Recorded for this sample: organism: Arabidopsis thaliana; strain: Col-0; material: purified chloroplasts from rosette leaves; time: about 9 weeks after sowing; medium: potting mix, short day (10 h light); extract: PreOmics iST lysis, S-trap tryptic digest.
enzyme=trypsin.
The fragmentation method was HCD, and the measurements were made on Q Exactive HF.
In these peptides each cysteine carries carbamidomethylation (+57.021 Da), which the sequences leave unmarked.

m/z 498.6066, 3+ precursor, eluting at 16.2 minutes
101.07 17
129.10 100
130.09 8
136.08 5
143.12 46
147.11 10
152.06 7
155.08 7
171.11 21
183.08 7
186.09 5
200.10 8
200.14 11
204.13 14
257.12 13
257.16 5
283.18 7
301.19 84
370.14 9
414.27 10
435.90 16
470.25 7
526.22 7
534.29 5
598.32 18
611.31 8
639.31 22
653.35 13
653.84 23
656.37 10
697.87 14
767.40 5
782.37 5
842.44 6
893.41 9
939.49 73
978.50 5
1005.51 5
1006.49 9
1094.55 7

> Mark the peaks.
101.07	imm Q
129.10	y1-H2O
130.09	y1-NH3
143.12	a2
147.11	y1
155.08	int. PG
171.11	b2
186.09	int. QG
200.10	int. AQ
200.14	int. AK
204.13	y2
257.12	int. AQG
257.16	int. GAK
283.18	y3-H2O
301.19	y3
414.27	y4
470.25	y10^2
526.22	int. PGEGGQ
534.29	y11^2
598.32	y13^2
653.35	y14-H2O^2
653.84	y14-NH3^2
656.37	y7
697.87	y15^2
767.40	y8-H2O
842.44	y9
939.49	y10

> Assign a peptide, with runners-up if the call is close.
VAQGAKPGEGGQLPGK
Reliability: confident, 99%

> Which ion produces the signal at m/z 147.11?
m/z 147.11 is due to y1, that is, the last residue (K), charge 1+.